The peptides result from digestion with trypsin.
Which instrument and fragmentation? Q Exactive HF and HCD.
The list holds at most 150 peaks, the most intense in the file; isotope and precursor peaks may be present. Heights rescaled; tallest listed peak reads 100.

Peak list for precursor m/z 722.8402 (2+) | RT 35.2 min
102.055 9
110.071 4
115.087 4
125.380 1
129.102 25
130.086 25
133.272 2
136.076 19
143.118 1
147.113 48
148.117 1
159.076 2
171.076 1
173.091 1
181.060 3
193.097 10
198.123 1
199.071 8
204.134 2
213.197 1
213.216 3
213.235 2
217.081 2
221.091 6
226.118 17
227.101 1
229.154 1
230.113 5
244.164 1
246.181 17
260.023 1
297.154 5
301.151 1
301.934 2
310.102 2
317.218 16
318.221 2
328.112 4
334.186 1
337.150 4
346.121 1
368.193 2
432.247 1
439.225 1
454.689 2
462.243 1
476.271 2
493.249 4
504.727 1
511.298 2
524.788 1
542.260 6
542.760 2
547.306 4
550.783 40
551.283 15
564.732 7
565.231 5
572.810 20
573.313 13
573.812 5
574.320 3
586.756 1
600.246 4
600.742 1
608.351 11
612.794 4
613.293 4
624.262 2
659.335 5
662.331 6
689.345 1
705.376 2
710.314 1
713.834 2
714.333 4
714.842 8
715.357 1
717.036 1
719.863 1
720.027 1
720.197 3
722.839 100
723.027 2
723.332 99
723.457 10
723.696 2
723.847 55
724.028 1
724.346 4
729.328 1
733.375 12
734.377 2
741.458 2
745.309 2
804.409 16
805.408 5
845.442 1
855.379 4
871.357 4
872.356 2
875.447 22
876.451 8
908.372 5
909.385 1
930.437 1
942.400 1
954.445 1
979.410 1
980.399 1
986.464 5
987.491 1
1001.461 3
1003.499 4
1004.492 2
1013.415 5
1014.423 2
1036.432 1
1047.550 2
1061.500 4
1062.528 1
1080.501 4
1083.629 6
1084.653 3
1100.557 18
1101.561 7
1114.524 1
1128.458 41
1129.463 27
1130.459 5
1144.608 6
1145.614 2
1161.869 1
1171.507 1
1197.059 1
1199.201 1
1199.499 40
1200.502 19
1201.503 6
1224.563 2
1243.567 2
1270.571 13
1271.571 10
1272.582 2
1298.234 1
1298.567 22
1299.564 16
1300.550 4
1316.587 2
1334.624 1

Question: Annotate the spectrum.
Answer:
102.055,imm E
129.102,y1-H2O
130.086,y1-NH3
136.076,imm Y
147.113,y1
148.117,y1 iso1
193.097,a2
199.071,SE-H2O internal
217.081,SE internal
221.091,b2
229.154,y2-NH3
246.181,y2
317.218,y3
318.221,y3 iso1
432.247,y4
564.732,b10++
565.231,b10++ iso1
600.246,b11++
600.742,b11++ iso1
612.794,y11++
613.293,y11++ iso1
689.345,y7
713.834,precursor-H2O++
714.333,precursor-NH3++
722.839,precursor++
845.442,y8
871.357,b7
872.356,b7 iso1
942.400,b8
1013.415,b9
1014.423,b9 iso1
1128.458,b10
1129.463,b10 iso1
1130.459,b10 iso2
1171.507,a11
1199.499,b11
1200.502,b11 iso1
1201.503,b11 iso2
1224.563,y11
1270.571,a12
1271.571,a12 iso1
1272.582,a12 iso2
1298.567,b12
1299.564,b12 iso1

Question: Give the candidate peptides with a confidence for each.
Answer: GYYSERDAADAVK (very high, 99%)

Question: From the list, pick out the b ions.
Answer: b2, b7, b8, b9, b10, b11 and b12.

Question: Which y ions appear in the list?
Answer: y1, y2, y3, y4, y7, y8 and y11.

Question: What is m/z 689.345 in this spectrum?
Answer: The peak at m/z 689.345 is y7: the last 7 residues (DAADAVK), charge 1+.

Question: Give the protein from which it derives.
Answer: Calcium/calmodulin-dependent protein kinase type IV (Camk4, Q8BGR3), residues 130 to 142.